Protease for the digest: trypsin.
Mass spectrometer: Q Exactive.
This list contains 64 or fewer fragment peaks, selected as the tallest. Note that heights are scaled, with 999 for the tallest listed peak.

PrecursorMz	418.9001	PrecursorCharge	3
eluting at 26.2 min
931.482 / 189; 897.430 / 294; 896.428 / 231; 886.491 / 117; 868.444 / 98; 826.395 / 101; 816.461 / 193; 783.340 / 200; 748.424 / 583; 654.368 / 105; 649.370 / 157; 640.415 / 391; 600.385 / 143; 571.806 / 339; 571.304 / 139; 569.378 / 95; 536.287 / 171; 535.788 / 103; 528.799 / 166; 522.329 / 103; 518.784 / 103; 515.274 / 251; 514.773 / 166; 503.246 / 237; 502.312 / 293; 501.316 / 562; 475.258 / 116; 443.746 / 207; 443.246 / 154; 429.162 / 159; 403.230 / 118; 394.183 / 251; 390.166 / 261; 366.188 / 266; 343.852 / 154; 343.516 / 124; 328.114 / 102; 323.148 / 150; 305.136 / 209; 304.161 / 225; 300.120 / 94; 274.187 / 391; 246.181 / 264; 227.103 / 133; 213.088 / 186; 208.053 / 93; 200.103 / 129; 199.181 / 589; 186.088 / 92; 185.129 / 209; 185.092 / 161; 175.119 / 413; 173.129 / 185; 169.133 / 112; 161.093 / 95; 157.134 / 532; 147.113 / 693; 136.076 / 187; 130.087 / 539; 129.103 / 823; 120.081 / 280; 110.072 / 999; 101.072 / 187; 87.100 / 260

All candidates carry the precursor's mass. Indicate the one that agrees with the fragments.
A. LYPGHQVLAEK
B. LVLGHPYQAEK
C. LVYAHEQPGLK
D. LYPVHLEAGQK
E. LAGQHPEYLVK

E - LAGQHPEYLVK. Matching b and y ions: 2 for A, 3 for B, 2 for C, 3 for D and 9 for E.

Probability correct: 99%
Peak annotations:
101.072,imm. Q
110.072,imm. H
129.103,y1-H2O
130.087,y1-NH3
136.076,imm. Y
147.113,y1
157.134,a2
185.129,b2
246.181,y2
323.148,internal-GQH
390.166,internal-PEY
394.183,internal-AGQH
443.246,y7++
522.329,y4
535.788,y9++
571.304,y10++
748.424,y6
896.428,b8